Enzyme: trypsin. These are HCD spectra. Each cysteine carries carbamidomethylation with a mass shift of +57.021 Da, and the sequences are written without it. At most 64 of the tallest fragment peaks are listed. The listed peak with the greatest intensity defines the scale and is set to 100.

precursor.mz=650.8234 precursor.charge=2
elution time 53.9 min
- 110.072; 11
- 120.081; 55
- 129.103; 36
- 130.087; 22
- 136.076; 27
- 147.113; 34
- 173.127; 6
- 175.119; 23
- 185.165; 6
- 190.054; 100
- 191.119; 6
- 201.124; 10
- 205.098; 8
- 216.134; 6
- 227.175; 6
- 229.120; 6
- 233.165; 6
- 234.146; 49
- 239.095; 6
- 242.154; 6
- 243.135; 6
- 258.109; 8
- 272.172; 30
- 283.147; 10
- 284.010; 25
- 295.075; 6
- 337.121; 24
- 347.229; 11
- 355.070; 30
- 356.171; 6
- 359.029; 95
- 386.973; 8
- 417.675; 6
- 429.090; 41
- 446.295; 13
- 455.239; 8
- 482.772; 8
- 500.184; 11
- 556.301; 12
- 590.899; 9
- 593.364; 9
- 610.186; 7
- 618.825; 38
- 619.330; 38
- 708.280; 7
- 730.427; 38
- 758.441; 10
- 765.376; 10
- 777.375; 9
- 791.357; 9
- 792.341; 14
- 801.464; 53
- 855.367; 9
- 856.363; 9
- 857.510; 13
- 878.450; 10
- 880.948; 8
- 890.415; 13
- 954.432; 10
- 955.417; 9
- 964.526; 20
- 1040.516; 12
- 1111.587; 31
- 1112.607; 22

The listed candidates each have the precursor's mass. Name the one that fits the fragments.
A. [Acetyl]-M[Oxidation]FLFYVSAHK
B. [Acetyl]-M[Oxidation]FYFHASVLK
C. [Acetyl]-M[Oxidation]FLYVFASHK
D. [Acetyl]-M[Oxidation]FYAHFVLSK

Answer: D, [Acetyl]-M[Oxidation]FYAHFVLSK. How many b and y ions match? 7 for A, 10 for B, 7 for C and 16 for D.

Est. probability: 0.99
Matched peaks: 110.072 -> imm. H; 120.081 -> imm. F; 129.103 -> y(1)-H2O; 130.087 -> y(1)-NH3; 136.076 -> imm. Y; 147.113 -> y(1); 173.127 -> int(LS-CO); 190.054 -> b(1); 201.124 -> int(LS); 216.134 -> y(2)-H2O; 234.146 -> y(2); 337.121 -> b(2); 347.229 -> y(3); 356.171 -> int(AHF); 446.295 -> y(4); 455.239 -> int(AHFV); 482.772 -> y(8)²⁺; 500.184 -> b(3); 556.301 -> y(9)²⁺; 593.364 -> y(5); 618.825 -> precursor-CH4SO²⁺; 619.330 -> precursor-CH4SO²⁺ M+1; 708.280 -> b(5); 730.427 -> y(6); 791.357 -> b(6)-CH4SO; 801.464 -> y(7); 890.415 -> b(7)-CH4SO; 954.432 -> b(7); 964.526 -> y(8); 1111.587 -> y(9)